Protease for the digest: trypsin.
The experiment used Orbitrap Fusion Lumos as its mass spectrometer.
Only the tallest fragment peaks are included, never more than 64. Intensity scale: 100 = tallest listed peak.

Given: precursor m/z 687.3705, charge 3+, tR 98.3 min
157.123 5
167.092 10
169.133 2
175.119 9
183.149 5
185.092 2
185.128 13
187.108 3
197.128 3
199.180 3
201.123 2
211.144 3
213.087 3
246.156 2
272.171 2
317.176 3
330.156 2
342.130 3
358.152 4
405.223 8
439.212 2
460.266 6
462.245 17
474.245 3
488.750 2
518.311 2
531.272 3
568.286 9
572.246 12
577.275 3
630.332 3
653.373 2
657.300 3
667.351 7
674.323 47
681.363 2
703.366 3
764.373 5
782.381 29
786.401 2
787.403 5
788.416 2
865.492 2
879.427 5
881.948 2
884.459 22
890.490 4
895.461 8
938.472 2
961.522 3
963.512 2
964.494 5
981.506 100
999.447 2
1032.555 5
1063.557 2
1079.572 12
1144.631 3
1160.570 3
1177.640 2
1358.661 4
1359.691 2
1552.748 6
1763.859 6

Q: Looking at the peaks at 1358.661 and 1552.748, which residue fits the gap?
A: Measured gap 194.087 versus residue mass 194.080: a match to histidine (H) with carbamidomethylation.

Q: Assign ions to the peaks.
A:
mz,ion
175.119,y1
183.149,IP-CO internal
185.092,DP-CO internal
185.128,b2
211.144,IP internal
213.087,DP internal
330.156,H(cam)Y-CO internal
358.152,H(cam)Y internal
405.223,PLH(cam) internal
462.245,y3
568.286,PLH(cam)Y internal
572.246,H(cam)YVD internal
577.275,y4
657.300,y5-NH3
667.351,PLH(cam)YV internal
674.323,y5
681.363,prec-H2O+++
782.381,PLH(cam)YVD internal
787.403,y6
865.492,b7
881.948,y14++
884.459,y7
963.512,y8-H2O
964.494,y8-NH3
981.506,y8
1079.572,b9
1358.661,y11
1552.748,y12

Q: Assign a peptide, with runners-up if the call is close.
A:
  AIIPLH(cam)YVDPPLPDWTR - 90%

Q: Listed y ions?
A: y1, y3, y4, y5, y6, y7, y8, y11, y12 and y14.

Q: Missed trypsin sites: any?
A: None.

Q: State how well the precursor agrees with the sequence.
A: Compared with the calculated m/z (687.3703), the error amounts to +0.3 ppm.

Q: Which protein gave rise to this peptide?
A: Pyruvate kinase (g.37661, A0A1B6GVH8, Cuerna arida), residues 219 to 235 (shared; other genes: 1).